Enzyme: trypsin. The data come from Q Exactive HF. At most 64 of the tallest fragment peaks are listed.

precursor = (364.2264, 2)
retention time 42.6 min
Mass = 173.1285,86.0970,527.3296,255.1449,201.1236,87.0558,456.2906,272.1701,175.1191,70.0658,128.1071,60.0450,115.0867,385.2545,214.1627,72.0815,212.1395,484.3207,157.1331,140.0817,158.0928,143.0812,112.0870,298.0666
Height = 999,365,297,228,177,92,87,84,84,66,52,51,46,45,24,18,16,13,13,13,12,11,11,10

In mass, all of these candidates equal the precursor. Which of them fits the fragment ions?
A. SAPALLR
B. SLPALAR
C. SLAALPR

Answer C: SLAALPR.

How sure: 0.99
Peak identities: y1 at 175.1191; y2 at 272.1701; y3 at 385.2545; y5 at 527.3296; b2 at 201.1236; y1-NH3 at 158.0928; y2-NH3 at 255.1449; a1 at 60.0450; a2 at 173.1285; internal-AA-CO at 115.0867; internal-AA at 143.0812; imm(P) at 70.0658; imm(L/I) at 86.0970; imm(R-NH3) at 112.0870